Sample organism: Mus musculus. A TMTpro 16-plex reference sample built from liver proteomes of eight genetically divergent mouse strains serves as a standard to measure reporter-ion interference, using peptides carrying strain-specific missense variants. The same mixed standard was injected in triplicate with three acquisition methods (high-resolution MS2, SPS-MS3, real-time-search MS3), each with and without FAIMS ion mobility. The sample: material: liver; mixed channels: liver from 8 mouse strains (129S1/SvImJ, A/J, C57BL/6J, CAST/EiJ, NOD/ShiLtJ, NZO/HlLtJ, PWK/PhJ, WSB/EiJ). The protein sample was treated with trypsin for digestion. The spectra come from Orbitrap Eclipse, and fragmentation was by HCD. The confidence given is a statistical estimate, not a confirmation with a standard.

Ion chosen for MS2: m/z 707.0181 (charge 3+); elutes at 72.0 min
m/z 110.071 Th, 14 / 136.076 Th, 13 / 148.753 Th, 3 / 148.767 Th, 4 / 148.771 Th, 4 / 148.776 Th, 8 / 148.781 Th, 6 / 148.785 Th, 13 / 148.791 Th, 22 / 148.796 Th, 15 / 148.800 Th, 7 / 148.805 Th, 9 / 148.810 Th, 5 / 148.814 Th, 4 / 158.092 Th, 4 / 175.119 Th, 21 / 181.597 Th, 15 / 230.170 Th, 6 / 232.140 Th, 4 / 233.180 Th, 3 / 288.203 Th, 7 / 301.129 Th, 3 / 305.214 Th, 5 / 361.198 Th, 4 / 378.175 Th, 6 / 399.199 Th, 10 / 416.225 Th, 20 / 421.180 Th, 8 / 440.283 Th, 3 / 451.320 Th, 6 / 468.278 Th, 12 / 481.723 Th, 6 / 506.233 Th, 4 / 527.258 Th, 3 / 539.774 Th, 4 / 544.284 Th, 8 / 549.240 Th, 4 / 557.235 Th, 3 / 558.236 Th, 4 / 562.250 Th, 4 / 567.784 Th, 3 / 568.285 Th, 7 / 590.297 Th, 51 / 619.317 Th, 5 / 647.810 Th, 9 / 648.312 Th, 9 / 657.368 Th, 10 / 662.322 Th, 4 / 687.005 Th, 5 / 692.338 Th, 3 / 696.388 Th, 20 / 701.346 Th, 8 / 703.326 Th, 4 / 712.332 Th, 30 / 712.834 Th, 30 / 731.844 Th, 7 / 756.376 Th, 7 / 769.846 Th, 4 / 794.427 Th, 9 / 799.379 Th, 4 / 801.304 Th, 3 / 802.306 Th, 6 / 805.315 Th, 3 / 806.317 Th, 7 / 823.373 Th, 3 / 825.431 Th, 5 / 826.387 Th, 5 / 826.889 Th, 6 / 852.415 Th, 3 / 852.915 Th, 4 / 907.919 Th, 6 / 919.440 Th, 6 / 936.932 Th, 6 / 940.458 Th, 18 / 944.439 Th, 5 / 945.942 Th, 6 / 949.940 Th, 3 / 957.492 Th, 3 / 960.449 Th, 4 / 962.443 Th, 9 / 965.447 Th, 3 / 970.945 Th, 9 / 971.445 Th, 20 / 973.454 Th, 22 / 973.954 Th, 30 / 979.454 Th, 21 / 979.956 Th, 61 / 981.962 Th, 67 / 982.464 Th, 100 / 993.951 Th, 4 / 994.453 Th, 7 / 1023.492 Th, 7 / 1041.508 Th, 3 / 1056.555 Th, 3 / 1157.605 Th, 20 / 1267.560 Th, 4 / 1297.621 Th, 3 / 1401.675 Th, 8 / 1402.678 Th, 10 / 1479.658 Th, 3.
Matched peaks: -
Candidate: none found
Precursor neutral mass: 2118.032 Da